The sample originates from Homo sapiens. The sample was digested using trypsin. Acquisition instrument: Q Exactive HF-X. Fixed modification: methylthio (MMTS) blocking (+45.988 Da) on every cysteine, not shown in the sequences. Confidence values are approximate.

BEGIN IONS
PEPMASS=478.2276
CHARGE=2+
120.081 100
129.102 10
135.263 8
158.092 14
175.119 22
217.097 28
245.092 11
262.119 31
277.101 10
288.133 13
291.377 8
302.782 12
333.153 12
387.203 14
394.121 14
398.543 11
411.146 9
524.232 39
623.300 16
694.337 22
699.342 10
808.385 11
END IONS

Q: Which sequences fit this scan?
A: FNAVLCSR (0.99)

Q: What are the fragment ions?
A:
m/z 175.119: y(1)
m/z 411.146: y(3)
m/z 524.232: y(4)
m/z 623.300: y(5)
m/z 694.337: y(6)
m/z 808.385: y(7)
m/z 262.119: b(2)
m/z 333.153: b(3)
m/z 158.092: y(1)-NH3
m/z 394.121: y(3)-NH3
m/z 245.092: b(2)-NH3
m/z 120.081: imm(F)

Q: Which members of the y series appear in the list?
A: y1, y3, y4, y5, y6 and y7.

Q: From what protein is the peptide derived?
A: Annexin A11 (ANXA11, P50995), residues 379 to 386.

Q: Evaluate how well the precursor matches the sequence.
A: That is an error of -0.9 ppm, since the calculated m/z is 478.2280.